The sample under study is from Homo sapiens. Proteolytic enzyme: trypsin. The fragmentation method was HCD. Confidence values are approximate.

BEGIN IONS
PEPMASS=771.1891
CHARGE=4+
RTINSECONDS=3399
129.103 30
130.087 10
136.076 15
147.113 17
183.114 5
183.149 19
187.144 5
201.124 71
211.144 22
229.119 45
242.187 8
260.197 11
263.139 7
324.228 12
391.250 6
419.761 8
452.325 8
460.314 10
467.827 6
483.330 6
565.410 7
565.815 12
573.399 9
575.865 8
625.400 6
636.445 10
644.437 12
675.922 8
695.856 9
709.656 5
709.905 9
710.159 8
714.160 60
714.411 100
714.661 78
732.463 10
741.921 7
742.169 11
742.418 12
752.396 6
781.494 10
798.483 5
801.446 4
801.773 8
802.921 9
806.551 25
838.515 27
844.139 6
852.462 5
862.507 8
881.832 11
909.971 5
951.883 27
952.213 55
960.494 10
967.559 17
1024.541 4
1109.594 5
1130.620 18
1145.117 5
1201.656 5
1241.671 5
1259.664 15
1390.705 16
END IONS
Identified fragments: 714.411 = y26++++ 13C | 714.661 = y26++++ 13C2 | 201.124 = a2 | 714.160 = y26++++ | 952.213 = y26+++ 13C | 229.119 = b2 | 129.103 = y1-H2O | 838.515 = y8 | 951.883 = y26+++ | 211.144 = internal-PL | 183.149 = internal-PL-CO | 1130.620 = y10 | 967.559 = y9 | 147.113 = y1 | 1390.705 = y12 | 136.076 = imm(Y) | 1259.664 = y11 | 565.815 = y10++ | 644.437 = y6 | 324.228 = internal-PLL | 881.832 = y24+++ | 260.197 = y2 | 636.445 = internal-PLLKLA | 781.494 = y7 | 130.087 = y1-NH3 | 960.494 = y17++ | 460.314 = y4 | 695.856 = y12++ | 802.921 = y14++ | 573.399 = y5 | 419.761 = y8++ | 801.773 = y22+++ 13C | 242.187 = y2-H2O | 452.325 = internal-PLLK | 565.410 = internal-PLLKL | 391.250 = y7++ | 844.139 = y23+++ | 752.396 = y13++ | 1145.117 = y21++ | 187.144 = y3++ | 1201.656 = y22++ | 852.462 = y15++ | 1109.594 = y20++ | 909.971 = y16++ | 1024.541 = y18++ | 801.446 = y22+++
First choice: VEPLLKLAGIKTDVTIMEYEGHALSLLK
Match confidence: very strong, 99%
Not ruled out: none found
Modified residues: none | Molecular formula: C141H237N33O41S | Monoisotopic mass: 3080.7195 Da | Precursor error: +2.5 ppm | Explained intensity: 85% | Cleavages seen: 24 of 27 | Source protein: Ceramide kinase-like protein (CERKL, Q49MI3) | Protein positions: 190-217 | Protein's organism: Homo sapiens